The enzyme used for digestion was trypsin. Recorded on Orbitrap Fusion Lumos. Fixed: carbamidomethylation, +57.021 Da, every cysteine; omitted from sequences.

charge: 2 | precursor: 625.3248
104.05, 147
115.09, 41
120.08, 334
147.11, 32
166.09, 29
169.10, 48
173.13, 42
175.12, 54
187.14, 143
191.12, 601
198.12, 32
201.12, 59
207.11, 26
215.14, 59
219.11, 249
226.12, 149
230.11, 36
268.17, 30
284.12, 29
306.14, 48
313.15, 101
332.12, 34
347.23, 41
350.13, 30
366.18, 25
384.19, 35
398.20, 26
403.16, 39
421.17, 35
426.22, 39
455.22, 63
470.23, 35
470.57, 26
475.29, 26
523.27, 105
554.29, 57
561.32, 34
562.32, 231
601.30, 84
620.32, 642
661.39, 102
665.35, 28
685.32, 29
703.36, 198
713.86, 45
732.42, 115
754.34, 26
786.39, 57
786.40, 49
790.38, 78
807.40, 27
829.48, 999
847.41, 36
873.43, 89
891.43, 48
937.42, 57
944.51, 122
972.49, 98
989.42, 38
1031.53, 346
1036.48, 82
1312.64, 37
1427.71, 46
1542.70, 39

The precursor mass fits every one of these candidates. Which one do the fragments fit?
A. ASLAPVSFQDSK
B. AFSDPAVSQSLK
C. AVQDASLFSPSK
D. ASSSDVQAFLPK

B, i.e. AFSDPAVSQSLK. b and y ions matched to peaks: 1 for A, 12 for B, 1 for C and 1 for D.

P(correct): 0.99
Marked peaks: 120.08 (immonium F), 147.11 (y1), 169.10 (internal PA), 173.13 (internal SL-CO), 191.12 (a2), 201.12 (internal SL), 219.11 (b2), 268.17 (internal PAV), 284.12 (internal DPA), 306.14 (b3), 332.12 (internal FSD-H2O), 347.23 (y3), 350.13 (internal FSD), 403.16 (b4-H2O), 421.17 (b4), 475.29 (y4), 562.32 (y5), 661.39 (y6), 732.42 (y7), 829.48 (y8), 944.51 (y9), 1031.53 (y10)